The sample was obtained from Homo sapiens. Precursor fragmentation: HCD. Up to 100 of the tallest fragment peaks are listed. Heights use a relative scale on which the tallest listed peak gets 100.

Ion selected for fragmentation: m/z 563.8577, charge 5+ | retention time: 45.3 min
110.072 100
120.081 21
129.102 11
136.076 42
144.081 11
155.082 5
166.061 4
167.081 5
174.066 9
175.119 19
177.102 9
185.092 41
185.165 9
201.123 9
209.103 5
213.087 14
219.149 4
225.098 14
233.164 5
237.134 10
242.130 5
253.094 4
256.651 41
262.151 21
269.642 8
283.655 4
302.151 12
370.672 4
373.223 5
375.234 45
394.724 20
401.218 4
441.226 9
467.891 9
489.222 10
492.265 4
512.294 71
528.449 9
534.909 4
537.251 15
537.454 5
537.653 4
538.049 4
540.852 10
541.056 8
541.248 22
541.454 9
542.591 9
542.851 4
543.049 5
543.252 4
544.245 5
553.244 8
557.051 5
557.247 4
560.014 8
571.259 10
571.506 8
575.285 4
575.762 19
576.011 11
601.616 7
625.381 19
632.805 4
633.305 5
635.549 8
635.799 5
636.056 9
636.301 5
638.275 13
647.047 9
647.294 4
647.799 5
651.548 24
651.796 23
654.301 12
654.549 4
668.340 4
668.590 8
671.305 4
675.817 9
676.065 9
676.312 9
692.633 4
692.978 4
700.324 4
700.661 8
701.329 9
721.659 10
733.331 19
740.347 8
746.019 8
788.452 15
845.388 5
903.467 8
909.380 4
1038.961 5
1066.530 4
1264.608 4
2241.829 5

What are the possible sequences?
DPGFVHSDGTISHHDM(ox)YDYLHLSR [almost certain]

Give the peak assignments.
immonium H 110.072 | immonium F 120.081 | immonium Y 136.076 | int(PG) 155.082 | y1 175.119 | a2 185.092 | int(IS) 201.123 | b2 213.087 | int(HS) 225.098 | int(VH) 237.134 | int(HD) 253.094 | y4^2 256.651 | y2 262.151 | int(PGF) 302.151 | b7^2 370.672 | y3 375.234 | y6^2 394.724 | int(PGFV) 401.218 | int(GFVH) 441.226 | y11^3 489.222 | y4 512.294 | b15^3 534.909 | y23^5 540.852 | y23^5 M+1 541.056 | y14^3 601.616 | y5 625.381 | b17^3 638.275 | y16^3 654.301 | b13^2 675.817 | y11-64^2 701.329 | y18^3 721.659 | y11^2 733.331 | b7 740.347 | y6 788.452 | y13^2 845.388 | y7 903.467 | y8 1066.530